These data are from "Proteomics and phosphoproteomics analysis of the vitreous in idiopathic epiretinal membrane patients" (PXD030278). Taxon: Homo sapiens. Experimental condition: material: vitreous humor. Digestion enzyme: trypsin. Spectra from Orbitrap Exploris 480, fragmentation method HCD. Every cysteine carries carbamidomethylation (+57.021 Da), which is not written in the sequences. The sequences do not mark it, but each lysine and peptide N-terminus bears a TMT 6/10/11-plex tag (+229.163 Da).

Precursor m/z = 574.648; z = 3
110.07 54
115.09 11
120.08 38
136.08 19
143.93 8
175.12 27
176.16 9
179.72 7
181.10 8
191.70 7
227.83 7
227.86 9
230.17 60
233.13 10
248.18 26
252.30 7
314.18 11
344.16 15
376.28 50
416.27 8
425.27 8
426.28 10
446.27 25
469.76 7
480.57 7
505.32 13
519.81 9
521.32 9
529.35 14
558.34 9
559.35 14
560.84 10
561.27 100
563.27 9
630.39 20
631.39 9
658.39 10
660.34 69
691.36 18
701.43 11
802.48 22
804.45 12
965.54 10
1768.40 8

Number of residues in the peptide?
14 amino acid residues.

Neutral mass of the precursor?
Evaluating 3 × (m/z − 1.00728) gives 1720.922 Da.

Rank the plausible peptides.
SEDVPYTAALTAVR
Match confidence: near certain, 99%

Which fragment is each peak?
Imm-Y (136.08); y1+ (175.12); whole tag (230.17); y4+ (446.27); y5+ (559.35); b3+ (561.27); y6+ (630.39); b4+ (660.34); y7+ (701.43); y8+ (802.48); y9+ (965.54)

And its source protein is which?
V-type proton ATPase subunit S1 (ATP6AP1, Q15904), residues 212 to 225.